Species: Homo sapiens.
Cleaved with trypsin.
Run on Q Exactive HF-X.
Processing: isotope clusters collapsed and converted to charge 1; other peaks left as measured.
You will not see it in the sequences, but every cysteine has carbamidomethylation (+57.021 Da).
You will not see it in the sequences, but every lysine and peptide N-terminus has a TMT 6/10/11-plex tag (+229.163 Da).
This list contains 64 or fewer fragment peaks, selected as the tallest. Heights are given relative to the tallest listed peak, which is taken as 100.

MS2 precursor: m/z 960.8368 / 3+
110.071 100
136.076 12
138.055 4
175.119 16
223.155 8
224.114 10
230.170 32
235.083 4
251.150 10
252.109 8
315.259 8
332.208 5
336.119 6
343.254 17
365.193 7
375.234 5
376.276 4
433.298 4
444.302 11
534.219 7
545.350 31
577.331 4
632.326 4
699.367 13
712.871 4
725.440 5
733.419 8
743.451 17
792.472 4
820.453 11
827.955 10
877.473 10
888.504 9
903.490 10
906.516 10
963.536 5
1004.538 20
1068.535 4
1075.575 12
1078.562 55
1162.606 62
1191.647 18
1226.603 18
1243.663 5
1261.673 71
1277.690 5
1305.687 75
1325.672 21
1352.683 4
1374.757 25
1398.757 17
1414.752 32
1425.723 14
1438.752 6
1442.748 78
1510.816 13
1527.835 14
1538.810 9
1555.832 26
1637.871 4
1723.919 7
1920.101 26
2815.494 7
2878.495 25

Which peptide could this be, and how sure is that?
LTTPTYGDLNHLVSATM(ox)SGVTTSLR (0.99)

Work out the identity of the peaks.
110.071 is imm. H; 136.076 is imm. Y; 175.119 is y1+; 223.155 is int HL-CO; 224.114 is int NH-CO; 230.170 is cleaved tag; 251.150 is int HL; 252.109 is int NH; 315.259 is a1+; 336.119 is int YGD; 343.254 is b1+; 365.193 is int LNH; 375.234 is y3+; 444.302 is b2+; 534.219 is int PTYGD; 545.350 is b3+; 577.331 is y5+; 712.871 is b11-H2O++; 725.440 is b5-H2O+; 733.419 is y7+; 743.451 is b5+; 820.453 is y8+; 827.955 is b13++; 888.504 is b6-H2O+; 903.490 is y9-CH4SO+; 906.516 is b6+; 963.536 is b7+; 1004.538 is y10-CH4SO+; 1068.535 is y10+; 1075.575 is y11-CH4SO+; 1078.562 is b8+; 1162.606 is y12-CH4SO+; 1191.647 is b9+; 1226.603 is y12+; 1261.673 is y13-CH4SO+; 1277.690 is a10+; 1305.687 is b10+; 1325.672 is y13+; 1374.757 is y14-CH4SO+; 1414.752 is a11+; 1425.723 is b11-NH3+; 1438.752 is y14+; 1442.748 is b11+; 1527.835 is a12+; 1538.810 is b12-NH3+; 1555.832 is b12+; 1637.871 is b13-NH3+; 1723.919 is b14-H2O+

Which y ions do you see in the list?
y1, y3, y5, y7, y8, y10, y12, y13 and y14.

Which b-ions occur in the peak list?
b1, b2, b3, b5, b6, b7, b8, b9, b10, b11, b12 and b13.